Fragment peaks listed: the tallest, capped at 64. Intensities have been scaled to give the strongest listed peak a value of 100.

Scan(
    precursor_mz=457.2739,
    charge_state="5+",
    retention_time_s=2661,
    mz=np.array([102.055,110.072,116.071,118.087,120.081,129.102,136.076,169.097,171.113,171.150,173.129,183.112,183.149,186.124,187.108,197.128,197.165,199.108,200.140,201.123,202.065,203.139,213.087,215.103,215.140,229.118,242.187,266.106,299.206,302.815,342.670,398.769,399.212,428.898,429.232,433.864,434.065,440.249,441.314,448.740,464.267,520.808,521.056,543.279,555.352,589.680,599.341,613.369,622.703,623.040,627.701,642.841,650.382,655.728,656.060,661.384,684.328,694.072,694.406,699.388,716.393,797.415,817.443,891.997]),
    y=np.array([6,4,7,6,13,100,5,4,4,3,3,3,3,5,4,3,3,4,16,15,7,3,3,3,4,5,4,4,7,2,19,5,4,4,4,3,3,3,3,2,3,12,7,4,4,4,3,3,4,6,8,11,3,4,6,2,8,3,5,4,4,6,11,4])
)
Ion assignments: 203.139: y2, 200.140: b2, 299.206: b3, 555.352: b6, 464.267: b9++, 520.808: b10++, 642.841: b12++, 428.898: b12+++, 699.388: b13++, 589.680: b16+++, 622.703: b17+++, 655.728: b18+++, 694.072: b19+++, 183.112: b2-NH3, 102.055: imm E, 429.232: b12+++ isotope, 623.040: b17+++ isotope, 656.060: b18+++ isotope, 694.406: b19+++ isotope
Top hit: AKVGKADKEIEDLKIKVVDLA
P(correct): 99%
Calculated monoisotopic mass: 2281.3257 Da | Precursor error: +3.2 ppm | Backbone bonds with an ion: 11 of 20 | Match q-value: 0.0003 | Residues the ladder does not order: A1-K2, G4-A6, D7-E9, E11-D12, K14-K16, L20-A21

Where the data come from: The sample is from Siniperca chuatsi. Sample conditions: material: fermented fish (Chouguiyu); treatment: spontaneous fermentation; time: 8 days fermentation; extract: peptide extract (0.01 M HCl, ethanol deproteinised). Measurement was carried out with no protease digestion. Mass spectrometer Q Exactive HF, fragmentation HCD.